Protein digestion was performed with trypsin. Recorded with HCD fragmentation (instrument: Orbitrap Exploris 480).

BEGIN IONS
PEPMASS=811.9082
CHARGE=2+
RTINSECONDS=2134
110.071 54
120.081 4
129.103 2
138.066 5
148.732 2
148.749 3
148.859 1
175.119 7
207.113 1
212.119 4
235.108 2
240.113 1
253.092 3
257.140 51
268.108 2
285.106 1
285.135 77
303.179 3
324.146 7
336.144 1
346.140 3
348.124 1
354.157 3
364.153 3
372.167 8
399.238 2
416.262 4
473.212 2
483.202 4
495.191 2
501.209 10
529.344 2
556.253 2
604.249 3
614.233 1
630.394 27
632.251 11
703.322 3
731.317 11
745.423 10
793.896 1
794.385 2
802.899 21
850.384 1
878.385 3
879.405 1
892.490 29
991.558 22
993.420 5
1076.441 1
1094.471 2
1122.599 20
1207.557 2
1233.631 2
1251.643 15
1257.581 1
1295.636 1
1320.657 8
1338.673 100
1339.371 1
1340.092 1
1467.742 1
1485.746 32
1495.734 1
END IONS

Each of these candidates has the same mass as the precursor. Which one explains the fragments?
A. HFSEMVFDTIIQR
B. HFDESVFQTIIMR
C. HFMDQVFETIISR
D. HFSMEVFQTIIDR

HFSEMVFDTIIQR, choice A.

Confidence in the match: confident, 99%
Peaks accounted for:
  110.071 imm H
  120.081 imm F
  175.119 y1
  207.113 int FS-CO
  235.108 int FS
  257.140 a2
  285.135 b2
  303.179 y2
  346.140 int FSE-H2O
  348.124 int SEM
  354.157 b3-H2O
  364.153 int FSE
  372.167 b3
  399.238 y3-NH3
  416.262 y3
  473.212 a4
  483.202 b4-H2O
  495.191 int FSEM
  501.209 b4
  529.344 y4
  630.394 y5
  632.251 b5
  703.322 a6
  731.317 b6
  745.423 y6
  802.899 p-H2O^2
  878.385 b7
  892.490 y7
  991.558 y8
  993.420 b8
  1094.471 b9
  1122.599 y9
  1207.557 b10
  1233.631 y10-H2O
  1251.643 y10
  1320.657 y11-H2O
  1338.673 y11
  1467.742 y12-H2O
  1485.746 y12